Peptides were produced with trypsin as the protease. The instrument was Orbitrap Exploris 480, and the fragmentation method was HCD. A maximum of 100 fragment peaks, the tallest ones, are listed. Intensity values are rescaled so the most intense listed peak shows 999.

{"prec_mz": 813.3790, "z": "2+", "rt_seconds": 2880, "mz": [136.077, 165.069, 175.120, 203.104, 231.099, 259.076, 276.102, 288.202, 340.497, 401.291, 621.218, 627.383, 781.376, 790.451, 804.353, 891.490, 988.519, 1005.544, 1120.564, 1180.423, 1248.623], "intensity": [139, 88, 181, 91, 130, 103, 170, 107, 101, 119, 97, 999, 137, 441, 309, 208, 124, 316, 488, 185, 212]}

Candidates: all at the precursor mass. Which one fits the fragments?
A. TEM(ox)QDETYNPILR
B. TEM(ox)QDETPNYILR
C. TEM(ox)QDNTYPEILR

Which one? C, TEM(ox)QDNTYPEILR.

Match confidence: firm, 99%
Ions assigned: 175.120: y1 +R, 288.202: y2 +L, 401.291: y3 +I, 627.383: y5 +PE, 790.451: y6 +Y, 891.490: y7 +T, 1005.544: y8 +N, 1120.564: y9 +D, 1248.623: y10 +Q, 231.099: b2 +TE, 621.218: b5 +M(ox)QD, 988.519: y8-NH3, 203.104: a2, 781.376: prec-CH4SO^2, 276.102: int M(ox)Q, 136.077: Imm-Y